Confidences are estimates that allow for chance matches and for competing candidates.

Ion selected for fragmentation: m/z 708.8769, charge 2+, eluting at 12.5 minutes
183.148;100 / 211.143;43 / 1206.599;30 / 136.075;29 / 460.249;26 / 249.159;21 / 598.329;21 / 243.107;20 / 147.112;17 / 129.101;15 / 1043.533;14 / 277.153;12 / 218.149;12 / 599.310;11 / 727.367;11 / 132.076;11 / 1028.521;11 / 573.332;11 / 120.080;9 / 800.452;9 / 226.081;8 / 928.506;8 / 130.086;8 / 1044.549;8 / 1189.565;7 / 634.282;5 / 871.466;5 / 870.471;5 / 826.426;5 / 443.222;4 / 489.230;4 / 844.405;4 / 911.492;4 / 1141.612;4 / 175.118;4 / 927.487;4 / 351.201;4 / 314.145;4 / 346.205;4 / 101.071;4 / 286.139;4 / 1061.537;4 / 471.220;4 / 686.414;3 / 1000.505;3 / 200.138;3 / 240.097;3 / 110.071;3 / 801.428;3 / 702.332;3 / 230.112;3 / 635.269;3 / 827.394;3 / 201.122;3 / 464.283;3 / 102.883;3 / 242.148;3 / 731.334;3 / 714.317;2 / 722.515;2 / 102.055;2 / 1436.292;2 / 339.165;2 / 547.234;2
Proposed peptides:
1. PIYDQNLINQAK: 0.99
Elemental formula: C63H101N17O20
Monoisotopic mass: 1415.7409 Da
Share of listed intensity explained: 71%
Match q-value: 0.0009
From protein: Talin-A (talA, P0CE95)
Position in protein: 1282-1293
Organism: Dictyostelium discoideum
Observed mass: 1415.739 Da
Fragment annotation:
183.148;100 (a(2)) / 211.143;43 (b(2)) / 1206.599;30 (y(10)) / 136.075;29 (Imm-Y) / 460.249;26 (y(4)) / 249.159;21 (IY-CO internal) / 598.329;21 (?) / 243.107;20 (QN internal) / 147.112;17 (y(1)) / 129.101;15 (y(1)-H2O) / 1043.533;14 (y(9)) / 277.153;12 (IY internal) / 218.149;12 (y(2)) / 599.310;11 (?) / 727.367;11 (?) / 132.076;11 (?) / 1028.521;11 (?) / 573.332;11 (y(5)) / 120.080;9 (?) / 800.452;9 (y(7)) / 226.081;8 (?) / 928.506;8 (y(8)) / 130.086;8 (y(1)-NH3) / 1044.549;8 (?) / 1189.565;7 (y(10)-NH3) / 634.282;5 (?) / 871.466;5 (?) / 870.471;5 (?) / 826.426;5 (?) / 443.222;4 (y(4)-NH3) / 489.230;4 (b(4)) / 844.405;4 (b(7)) / 911.492;4 (y(8)-NH3) / 1141.612;4 (?) / 175.118;4 (?) / 927.487;4 (?) / 351.201;4 (?) / 314.145;4 (NQA internal) / 346.205;4 (y(3)) / 101.071;4 (Imm-Q) / 286.139;4 (?) / 1061.537;4 (?) / 471.220;4 (b(4)-H2O) / 686.414;3 (y(6)) / 1000.505;3 (?) / 200.138;3 (y(2)-H2O) / 240.097;3 (?) / 110.071;3 (?) / 801.428;3 (?) / 702.332;3 (?) / 230.112;3 (?) / 635.269;3 (?) / 827.394;3 (b(7)-NH3) / 201.122;3 (y(2)-NH3) / 464.283;3 (?) / 102.883;3 (?) / 242.148;3 (?) / 731.334;3 (b(6)) / 714.317;2 (b(6)-NH3) / 722.515;2 (?) / 102.055;2 (?) / 1436.292;2 (?) / 339.165;2 (?) / 547.234;2 (?)

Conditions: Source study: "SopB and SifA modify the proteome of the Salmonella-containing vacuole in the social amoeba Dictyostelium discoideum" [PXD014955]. Organisms in this study: Dictyostelium discoideum and Salmonella enterica subsp. enterica serovar Typhimurium str. 14028S. Sample details: fraction: gel slice 2. The protein sample was treated with trypsin for digestion. Measured on Q Exactive (HCD).